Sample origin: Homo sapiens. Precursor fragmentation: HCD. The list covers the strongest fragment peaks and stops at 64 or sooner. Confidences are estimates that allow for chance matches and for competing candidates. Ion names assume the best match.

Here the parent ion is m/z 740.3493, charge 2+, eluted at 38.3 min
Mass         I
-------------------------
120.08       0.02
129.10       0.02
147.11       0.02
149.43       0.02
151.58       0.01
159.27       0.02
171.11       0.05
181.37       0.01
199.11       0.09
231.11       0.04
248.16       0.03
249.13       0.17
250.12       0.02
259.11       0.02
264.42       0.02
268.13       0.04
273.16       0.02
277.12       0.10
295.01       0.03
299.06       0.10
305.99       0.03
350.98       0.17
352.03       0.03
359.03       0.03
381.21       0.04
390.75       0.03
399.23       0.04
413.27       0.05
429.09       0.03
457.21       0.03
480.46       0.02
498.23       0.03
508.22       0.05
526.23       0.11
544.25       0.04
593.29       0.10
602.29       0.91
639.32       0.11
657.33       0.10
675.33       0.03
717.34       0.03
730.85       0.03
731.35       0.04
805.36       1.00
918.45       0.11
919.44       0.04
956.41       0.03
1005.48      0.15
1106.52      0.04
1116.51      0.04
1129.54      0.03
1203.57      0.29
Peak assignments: y7 = 805.36 | y11++ = 602.29 | y11 = 1203.57 | a2 = 249.13 | y9 = 1005.48 | y8 = 918.45 | b2 = 277.12 | b6-H2O = 657.33 | y11-H2O++ = 593.29 | int. PT = 199.11 | int. PT-CO = 171.11 | prec-H2O++ = 731.35 | b5-H2O = 544.25 | int. PTSL = 399.23 | y10 = 1106.52 | y2 = 248.16 | b4-H2O = 457.21 | b6 = 675.33 | b2-H2O = 259.11 | F immonium = 120.08 | y1 = 147.11 | y1-H2O = 129.10
Putative peptide: Q(+0.98)FPTSLPTEDDTK, near certain
Mods: deamidation on Q1 | Chemical formula: C64H98N14O26 | Monoisotopic mass: 1478.6777 Da | Precursor mass error: +4.3 ppm | Bonds covered: 7 of 12 | Source protein: Plexin domain-containing protein 2 (PLXDC2, Q6UX71) | Location: 416-428 | Taxon: Homo sapiens | Neutral mass: 1478.684 Da